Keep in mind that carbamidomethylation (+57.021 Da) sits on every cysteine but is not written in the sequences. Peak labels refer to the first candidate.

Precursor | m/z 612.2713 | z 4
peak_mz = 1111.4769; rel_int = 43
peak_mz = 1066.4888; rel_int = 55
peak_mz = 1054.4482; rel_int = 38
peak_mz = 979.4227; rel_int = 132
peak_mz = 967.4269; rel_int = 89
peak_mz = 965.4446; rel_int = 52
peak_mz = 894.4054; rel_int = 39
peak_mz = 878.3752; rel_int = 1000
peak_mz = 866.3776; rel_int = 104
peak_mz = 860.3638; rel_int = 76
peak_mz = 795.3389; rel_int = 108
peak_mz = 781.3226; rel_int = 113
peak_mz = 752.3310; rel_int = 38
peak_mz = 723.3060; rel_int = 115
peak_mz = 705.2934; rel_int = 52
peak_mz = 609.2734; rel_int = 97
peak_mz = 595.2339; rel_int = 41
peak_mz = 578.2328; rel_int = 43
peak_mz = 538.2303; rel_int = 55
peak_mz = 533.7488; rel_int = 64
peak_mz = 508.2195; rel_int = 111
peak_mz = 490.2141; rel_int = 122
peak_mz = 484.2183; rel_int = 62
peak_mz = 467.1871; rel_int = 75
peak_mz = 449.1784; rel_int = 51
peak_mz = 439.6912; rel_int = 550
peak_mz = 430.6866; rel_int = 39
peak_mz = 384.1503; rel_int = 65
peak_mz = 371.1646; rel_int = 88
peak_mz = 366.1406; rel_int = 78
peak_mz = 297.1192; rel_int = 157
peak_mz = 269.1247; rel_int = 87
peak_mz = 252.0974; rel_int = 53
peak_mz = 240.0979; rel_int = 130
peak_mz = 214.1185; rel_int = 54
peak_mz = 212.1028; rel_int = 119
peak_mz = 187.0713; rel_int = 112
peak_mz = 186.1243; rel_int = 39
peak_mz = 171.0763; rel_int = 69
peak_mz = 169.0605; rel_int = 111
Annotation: y3 = 371.1646, y5 = 609.2734, y7 = 781.3226, y8 = 878.3752, y8++ = 439.6912, y9 = 979.4227, y9++ = 490.2141, b2 = 187.0713, b13++ = 578.2328, y8-H2O = 860.3638, y8-H2O++ = 430.6866, b2-H2O = 169.0605, b3-H2O = 240.0979, b4-H2O = 297.1192, b5-H2O = 384.1503, internal-NV-CO = 186.1243, internal-NV = 214.1185
Ranked matches:
1) EGAGSTAGTDHGNVNVTPGDTHSQH, probability 90%
Modifications: none; Formula: C97H148N34O41; Share of listed intensity explained: 65%; Source protein: Glycine zipper domain-containing protein (RvY_13337-1, A0A1D1VW31); Position in protein: 151-175; Neutral mass: 2445.056 Da; Peptide ends: one end was not made by the enzyme; Residues whose order the peaks leave open: E1-G2, A3-N13, V14-V16, G19-D20, T21-H22, S23-H25

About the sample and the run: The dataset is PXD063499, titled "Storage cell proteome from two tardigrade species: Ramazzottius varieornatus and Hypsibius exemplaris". Species listed for the study: Ramazzottius varieornatus and Hypsibius exemplaris. Sample conditions: material: storage cells; treatment: starved 48 h. Cleavage enzyme: trypsin. The peptide ions were fragmented by HCD; the mass spectrometer was Orbitrap Exploris 480.